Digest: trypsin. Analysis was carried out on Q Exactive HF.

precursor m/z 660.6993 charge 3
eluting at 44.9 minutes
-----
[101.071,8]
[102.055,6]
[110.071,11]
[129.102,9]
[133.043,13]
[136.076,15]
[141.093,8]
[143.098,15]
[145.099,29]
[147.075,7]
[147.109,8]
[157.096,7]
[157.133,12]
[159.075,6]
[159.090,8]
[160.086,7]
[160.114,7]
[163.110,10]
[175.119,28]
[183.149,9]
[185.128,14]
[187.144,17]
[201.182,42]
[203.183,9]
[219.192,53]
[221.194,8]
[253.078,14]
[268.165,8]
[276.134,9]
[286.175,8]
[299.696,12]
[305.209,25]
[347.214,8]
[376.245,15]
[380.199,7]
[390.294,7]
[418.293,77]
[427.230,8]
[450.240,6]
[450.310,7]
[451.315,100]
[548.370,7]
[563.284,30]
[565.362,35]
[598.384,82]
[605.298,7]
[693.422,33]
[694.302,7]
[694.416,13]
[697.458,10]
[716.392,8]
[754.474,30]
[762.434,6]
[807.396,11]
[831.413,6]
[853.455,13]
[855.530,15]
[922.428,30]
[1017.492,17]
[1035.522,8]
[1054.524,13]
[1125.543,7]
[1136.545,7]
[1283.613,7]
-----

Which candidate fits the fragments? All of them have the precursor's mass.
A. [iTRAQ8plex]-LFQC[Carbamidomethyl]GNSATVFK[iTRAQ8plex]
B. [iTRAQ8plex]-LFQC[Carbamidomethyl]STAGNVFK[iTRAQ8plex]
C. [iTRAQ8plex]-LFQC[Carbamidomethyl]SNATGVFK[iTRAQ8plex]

The peptide is [iTRAQ8plex]-LFQC[Carbamidomethyl]SNATGVFK[iTRAQ8plex] (C). Counting the matched b and y ions gives 9 for A, 9 for B and 12 for C.

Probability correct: 99%
Identified fragments:
- y1, 451.315
- y2, 598.384
- y2^2+, 299.696
- y3, 697.458
- y4, 754.474
- y5, 855.530
- b1, 418.293
- b2, 565.362
- b3, 693.422
- b4, 853.455
- b6, 1054.524
- b9, 1283.613
- immonium Q, 101.071
- immonium C(cam), 133.043
- cleaved tag, 305.209